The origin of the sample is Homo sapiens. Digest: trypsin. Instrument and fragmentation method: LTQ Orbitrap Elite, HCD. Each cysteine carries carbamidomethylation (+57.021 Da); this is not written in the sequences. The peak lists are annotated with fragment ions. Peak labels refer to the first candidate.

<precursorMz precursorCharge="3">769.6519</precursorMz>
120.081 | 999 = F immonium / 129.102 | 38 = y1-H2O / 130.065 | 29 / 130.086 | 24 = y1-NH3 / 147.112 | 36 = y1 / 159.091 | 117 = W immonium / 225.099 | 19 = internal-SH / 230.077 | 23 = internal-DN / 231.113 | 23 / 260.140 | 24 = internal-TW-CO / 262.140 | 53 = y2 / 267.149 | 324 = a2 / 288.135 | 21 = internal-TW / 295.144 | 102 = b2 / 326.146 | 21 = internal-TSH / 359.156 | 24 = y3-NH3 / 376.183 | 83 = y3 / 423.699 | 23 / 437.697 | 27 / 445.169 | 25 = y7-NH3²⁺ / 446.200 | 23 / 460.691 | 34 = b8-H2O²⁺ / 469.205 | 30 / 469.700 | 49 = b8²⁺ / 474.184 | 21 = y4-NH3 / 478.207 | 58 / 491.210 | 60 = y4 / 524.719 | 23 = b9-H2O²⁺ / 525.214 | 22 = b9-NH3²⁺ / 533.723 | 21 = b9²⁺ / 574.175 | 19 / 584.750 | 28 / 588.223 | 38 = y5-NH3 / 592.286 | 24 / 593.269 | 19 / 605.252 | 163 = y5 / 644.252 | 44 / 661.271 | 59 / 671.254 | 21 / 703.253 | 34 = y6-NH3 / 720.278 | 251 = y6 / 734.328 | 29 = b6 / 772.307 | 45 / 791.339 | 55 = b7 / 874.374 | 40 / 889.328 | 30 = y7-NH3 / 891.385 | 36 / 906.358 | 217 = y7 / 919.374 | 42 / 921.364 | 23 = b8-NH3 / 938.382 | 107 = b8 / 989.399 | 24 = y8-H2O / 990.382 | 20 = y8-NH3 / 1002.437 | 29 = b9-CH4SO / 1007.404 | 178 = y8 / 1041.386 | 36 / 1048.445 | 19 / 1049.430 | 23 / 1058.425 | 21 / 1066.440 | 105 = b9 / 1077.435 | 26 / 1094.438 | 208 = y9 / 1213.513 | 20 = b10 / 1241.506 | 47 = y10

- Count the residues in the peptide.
  The peptide has 19 residues.

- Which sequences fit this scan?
  * FFTSHNGM[+15.9949]QFSTWDNDNDK: 0.99

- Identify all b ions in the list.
  b2, b6, b7, b8, b9 and b10.

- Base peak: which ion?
  Peak m/z 120.081 -> F immonium: the immonium ion of phenylalanine.